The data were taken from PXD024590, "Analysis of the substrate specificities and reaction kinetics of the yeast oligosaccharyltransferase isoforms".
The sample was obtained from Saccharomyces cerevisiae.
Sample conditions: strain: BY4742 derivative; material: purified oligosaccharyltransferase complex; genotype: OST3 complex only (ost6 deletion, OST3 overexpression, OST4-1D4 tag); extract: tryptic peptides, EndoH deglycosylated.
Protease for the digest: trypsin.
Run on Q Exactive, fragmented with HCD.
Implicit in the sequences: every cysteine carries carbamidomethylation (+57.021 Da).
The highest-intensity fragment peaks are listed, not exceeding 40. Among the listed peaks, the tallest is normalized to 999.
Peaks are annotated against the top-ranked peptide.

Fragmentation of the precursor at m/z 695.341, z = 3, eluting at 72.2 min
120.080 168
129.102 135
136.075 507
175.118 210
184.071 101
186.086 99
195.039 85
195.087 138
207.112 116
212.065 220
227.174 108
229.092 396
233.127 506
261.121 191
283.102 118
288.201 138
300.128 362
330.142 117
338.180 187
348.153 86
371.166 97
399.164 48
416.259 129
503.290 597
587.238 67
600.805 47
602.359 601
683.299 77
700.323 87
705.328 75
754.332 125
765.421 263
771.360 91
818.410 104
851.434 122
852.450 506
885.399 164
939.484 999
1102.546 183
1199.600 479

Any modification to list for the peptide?
No, nothing to report.

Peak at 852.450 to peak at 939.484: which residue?
Measured gap 87.034 versus residue mass 87.032: a match to serine (S).

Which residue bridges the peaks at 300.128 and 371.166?
The step is 71.038; alanine (A) has residue mass 71.037 and matches it.

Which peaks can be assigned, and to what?
175.12 = y1, 288.20 = y2, 416.26 = y3, 503.29 = y4, 602.36 = y5, 765.42 = y6, 852.45 = y7, 939.48 = y8, 1102.55 = y9, 1199.60 = y10, 229.09 = b2, 300.13 = b3, 371.17 = b4, 587.24 = b6, 700.32 = b7, 771.36 = b8, 885.40 = b9, 212.07 = b2-NH3, 283.10 = b3-NH3, 683.30 = b7-NH3, 754.33 = b8-NH3, 186.09 = internal NA, 233.13 = internal PY-CO, 261.12 = internal PY, 330.14 = internal PYS-H2O, 348.15 = internal PYS, 136.08 = Imm-Y

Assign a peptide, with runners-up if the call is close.
NNAASELANPYSSYVSQIR - 0.99

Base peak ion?
Identity of m/z 939.484: y8 - the last 8 residues (SSYVSQIR), charge 1+.

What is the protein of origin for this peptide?
Nucleoporin NUP60 (NUP60, P39705), residues 288 to 306.

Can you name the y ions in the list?
y1, y2, y3, y4, y5, y6, y7, y8, y9 and y10.